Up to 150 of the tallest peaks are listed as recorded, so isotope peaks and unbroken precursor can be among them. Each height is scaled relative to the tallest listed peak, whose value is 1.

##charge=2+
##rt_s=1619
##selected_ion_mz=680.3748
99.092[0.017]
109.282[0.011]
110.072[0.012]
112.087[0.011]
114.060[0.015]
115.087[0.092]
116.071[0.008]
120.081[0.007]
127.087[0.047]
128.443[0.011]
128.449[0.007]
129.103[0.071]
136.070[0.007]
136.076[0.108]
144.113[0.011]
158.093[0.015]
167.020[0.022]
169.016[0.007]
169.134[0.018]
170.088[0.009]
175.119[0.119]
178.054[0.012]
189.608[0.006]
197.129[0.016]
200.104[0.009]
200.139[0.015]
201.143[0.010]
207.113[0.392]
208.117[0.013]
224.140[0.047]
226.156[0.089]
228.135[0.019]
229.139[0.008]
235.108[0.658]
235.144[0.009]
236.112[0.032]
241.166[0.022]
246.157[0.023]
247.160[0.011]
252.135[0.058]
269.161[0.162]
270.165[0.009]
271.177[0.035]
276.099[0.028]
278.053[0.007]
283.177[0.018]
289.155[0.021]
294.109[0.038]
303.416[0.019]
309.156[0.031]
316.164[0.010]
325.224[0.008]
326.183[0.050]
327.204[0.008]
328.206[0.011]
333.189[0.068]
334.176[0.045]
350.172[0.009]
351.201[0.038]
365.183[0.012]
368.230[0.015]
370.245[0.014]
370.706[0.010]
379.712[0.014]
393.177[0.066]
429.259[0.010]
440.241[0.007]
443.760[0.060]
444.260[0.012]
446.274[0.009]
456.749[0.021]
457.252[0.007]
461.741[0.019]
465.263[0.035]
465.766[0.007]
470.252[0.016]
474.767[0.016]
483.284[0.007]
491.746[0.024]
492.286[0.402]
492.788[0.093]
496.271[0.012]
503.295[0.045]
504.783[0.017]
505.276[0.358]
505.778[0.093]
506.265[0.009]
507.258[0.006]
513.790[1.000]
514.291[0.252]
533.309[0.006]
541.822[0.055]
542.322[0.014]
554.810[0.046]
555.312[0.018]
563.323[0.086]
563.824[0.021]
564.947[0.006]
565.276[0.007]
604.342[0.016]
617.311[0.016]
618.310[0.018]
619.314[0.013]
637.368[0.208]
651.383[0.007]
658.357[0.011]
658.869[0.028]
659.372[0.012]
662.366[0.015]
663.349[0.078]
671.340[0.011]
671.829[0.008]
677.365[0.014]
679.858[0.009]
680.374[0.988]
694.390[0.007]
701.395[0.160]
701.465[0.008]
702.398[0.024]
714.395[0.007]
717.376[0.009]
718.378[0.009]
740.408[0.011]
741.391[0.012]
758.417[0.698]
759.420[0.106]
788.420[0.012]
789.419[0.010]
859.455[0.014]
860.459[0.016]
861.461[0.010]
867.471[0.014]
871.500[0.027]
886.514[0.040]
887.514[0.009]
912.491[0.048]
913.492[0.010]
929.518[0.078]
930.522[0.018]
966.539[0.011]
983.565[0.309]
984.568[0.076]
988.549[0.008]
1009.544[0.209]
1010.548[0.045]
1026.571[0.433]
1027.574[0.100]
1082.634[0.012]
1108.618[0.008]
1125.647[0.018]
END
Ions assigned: 175.119 -> y1 +R | 333.189 -> y3 +GT | 446.274 -> y4 +I | 503.295 -> y5 +G | 604.342 -> y6 +T | 701.395 -> y7 +P | 351.201 -> y7^2+ | 758.417 -> y8 +G | 379.712 -> y8^2+ | 929.518 -> y9 +K[Carbamyl] | 465.263 -> y9^2+ | 1026.571 -> y10 +P | 513.790 -> y10^2+ | 1125.647 -> y11 +V | 563.323 -> y11^2+ | 235.108 -> b2 +AY | 334.176 -> b3 +V | 158.093 -> y1-17 | 740.408 -> y8-18 | 741.391 -> y8-17 | 370.706 -> y8-18^2+ | 912.491 -> y9-17 | 456.749 -> y9-17^2+ | 504.783 -> y10-18^2+ | 1108.618 -> y11-17 | 554.810 -> y11-17^2+ | 316.164 -> b3-18 | 1009.544 -> b10-18 | 505.276 -> b10-18^2+ | 207.113 -> a2 | 680.374 -> precursor^2+ | 169.134 -> internal-VP-28 | 197.129 -> internal-VP | 228.135 -> internal-GIG | 241.166 -> internal-PK[Carbamyl]-28 | 269.161 -> internal-PK[Carbamyl] | 326.183 -> internal-PK[Carbamyl]G | 368.230 -> internal-VPK[Carbamyl] | 112.087 -> Imm-R-17 | 136.076 -> Imm-Y | 208.117 -> a2 M+1 | 236.112 -> b2 M+1 | 270.165 -> internal-PK[Carbamyl] M+1 | 457.252 -> y9-17^2+ M+1 | 465.766 -> y9^2+ M+1 | 505.778 -> b10-18^2+ M+1 | 514.291 -> y10^2+ M+1 | 555.312 -> y11-17^2+ M+1 | 563.824 -> y11^2+ M+1 | 702.398 -> y7 M+1 | 759.420 -> y8 M+1 | 913.492 -> y9-17 M+1 | 930.522 -> y9 M+1 | 1010.548 -> b10-18 M+1 | 1027.574 -> y10 M+1
Best match: AYVPK[Carbamyl]GPTGIGTR
Estimated confidence: 90%
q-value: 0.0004
Protein match: Probable cytosol aminopeptidase (pepA, A0A0S4KS88)
Residues: 480-492
Organism: Candidatus Nitrospira
Measured neutral mass: 1358.735 Da
Order not fixed by the main ion series: A1-Y2, G11-T12

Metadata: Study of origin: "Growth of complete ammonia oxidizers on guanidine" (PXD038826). The sample analysed here came from Candidatus Nitrospira inopinata. Digestion was done with trypsin. Peptides were fragmented with HCD and the spectra were recorded on Q Exactive HF.